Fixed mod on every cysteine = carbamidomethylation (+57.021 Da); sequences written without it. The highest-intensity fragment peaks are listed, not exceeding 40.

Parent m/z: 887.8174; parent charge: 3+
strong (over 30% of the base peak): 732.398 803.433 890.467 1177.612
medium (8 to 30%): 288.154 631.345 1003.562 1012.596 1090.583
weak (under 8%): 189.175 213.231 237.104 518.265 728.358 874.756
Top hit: SSLASLLLNINTSAVSSISATINGTAR
Posterior probability: 90%
PTMs: none | Share of listed intensity explained: 89% | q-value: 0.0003 | Source protein: Pyridoxamine 5'-phosphate oxidase N-terminal domain-containing protein (BJF96_g6293, A0A2J8F081) | Taxon: Verticillium dahliae | Neutral mass: 2660.430 Da | Residues whose order the peaks leave open: S1-L3, A4-I10, N11-V15, N23-R27
Assigned peaks: b(3) 288.154; y(5) 518.265; y(6) 631.345; y(7) 732.398; y(8) 803.433; y(9) 890.467; y(10) 1003.562; b(10) 1012.596; y(11) 1090.583; y(12) 1177.612

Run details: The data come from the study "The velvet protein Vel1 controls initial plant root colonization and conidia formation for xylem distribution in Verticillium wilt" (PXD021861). Origin (species): Verticillium dahliae JR2. Sample conditions: strain: JR2; material: mycelium; medium: potato dextrose medium; time: 72 h growth; extract: GFP-Trap affinity pull-down. Proteins were digested with trypsin. The instrument was Q Exactive HF. The peak lists were processed by MaxQuant, which moves fragments of known charge to their 1+ m/z.